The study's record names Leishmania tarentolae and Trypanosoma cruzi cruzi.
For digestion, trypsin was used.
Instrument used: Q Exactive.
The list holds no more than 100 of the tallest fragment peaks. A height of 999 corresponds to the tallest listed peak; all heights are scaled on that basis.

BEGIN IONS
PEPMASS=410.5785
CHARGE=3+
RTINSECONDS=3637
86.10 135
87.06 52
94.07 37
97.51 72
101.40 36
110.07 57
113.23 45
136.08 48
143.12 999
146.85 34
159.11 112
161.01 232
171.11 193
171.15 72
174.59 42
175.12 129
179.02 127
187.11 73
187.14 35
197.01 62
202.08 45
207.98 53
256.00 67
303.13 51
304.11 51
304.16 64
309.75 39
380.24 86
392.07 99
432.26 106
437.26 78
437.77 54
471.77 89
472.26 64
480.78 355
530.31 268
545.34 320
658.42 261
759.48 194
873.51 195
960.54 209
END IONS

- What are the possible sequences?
  AVVSNTLLKER (secure)

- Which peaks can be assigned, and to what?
  175.12 y1 +R, 304.16 y2 +E, 432.26 y3 +K, 545.34 y4 +L, 658.42 y5 +L, 759.48 y6 +T, 380.24 y6 2+, 873.51 y7 +N, 437.26 y7 2+, 960.54 y8 +S, 480.78 y8 2+, 530.31 y9 2+ +V, 171.11 b2 +AV, 471.77 y8-H2O 2+, 472.26 y8-NH3 2+, 143.12 a2, 159.11 internal VS-CO, 187.11 internal VS, 202.08 internal SN, 303.13 internal SNT, 86.10 imm. L/I, 87.06 imm. N

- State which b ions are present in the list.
  b2.